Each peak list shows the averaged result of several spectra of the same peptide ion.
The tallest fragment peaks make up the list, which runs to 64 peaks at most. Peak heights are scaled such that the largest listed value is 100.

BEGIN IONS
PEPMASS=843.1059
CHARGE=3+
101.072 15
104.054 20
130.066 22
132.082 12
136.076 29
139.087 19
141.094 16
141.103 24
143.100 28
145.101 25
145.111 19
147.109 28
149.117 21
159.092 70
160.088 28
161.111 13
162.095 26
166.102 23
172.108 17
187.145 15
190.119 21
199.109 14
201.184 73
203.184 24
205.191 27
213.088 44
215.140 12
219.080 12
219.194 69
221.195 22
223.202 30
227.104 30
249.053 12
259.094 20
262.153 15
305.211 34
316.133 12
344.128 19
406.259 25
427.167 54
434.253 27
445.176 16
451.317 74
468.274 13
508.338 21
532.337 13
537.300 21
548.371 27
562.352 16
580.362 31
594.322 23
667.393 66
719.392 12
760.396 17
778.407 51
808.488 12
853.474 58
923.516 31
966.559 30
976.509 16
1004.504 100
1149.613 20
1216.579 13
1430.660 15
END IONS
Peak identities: 451.317: y1 +K(+304.21) | 580.362: y2 +E | 667.393: y3 +S | 853.474: y4 +W | 966.559: y5 +L | 406.259: b1 +(+304.21)-T | 537.300: b2 +M | 594.322: b3 +G | 778.407: b5 +PS | 1004.504: b7 +PE | 1216.579: b9 +PN(+0.98) | 562.352: y2-H2O | 760.396: b5-H2O | 1430.660: b11-H2O | 976.509: a7 | 344.128: int PN(+0.98)M | 445.176: int PN(+0.98)MT | 104.054: Imm-M | 159.092: Imm-W | 305.211: cleaved tag
Possible sequences:
  (+304.21)-TMGPSPEPN(+0.98)MTILWSEK(+304.21) (prob. 0.99)
Modifications: an iTRAQ 8-plex tag on the N-terminus, deamidation on N9 and an iTRAQ 8-plex tag on K17
Molecular formula: C98[13C]14H179N25[15N]2O34S2
Monoisotopic mass: 2526.2960 Da
Protein's organism: Escherichia coli

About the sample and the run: Sample source (organism): Escherichia coli. For these spectra the fragmentation method was HCD.